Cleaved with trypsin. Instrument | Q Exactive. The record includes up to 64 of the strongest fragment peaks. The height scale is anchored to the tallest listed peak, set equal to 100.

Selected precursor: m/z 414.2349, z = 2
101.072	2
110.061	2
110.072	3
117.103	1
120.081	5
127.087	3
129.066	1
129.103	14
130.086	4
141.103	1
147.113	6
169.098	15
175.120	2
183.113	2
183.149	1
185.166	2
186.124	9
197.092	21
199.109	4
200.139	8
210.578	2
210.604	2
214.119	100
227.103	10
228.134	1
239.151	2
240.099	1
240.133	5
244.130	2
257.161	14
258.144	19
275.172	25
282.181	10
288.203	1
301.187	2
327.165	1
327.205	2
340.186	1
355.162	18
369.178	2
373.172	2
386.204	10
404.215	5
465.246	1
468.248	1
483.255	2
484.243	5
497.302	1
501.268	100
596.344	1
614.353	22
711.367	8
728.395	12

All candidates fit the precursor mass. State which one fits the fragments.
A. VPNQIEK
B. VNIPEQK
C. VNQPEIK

Option B, VNIPEQK.

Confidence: very strong
Peaks accounted for:
101.072 → Imm-Q
129.103 → y1-18
130.086 → y1-17
147.113 → y1
186.124 → a2
197.092 → b2-17
199.109 → internal PE-28
200.139 → internal NI-28
214.119 → b2
227.103 → internal PE
228.134 → internal NI
257.161 → y2-18
258.144 → y2-17
275.172 → y2
327.205 → b3
340.186 → internal IPE
355.162 → internal PEQ
386.204 → y3-18
404.215 → y3
468.248 → internal IPEQ
483.255 → y4-18
484.243 → y4-17
501.268 → y4
596.344 → y5-18
614.353 → y5
711.367 → y6-17
728.395 → y6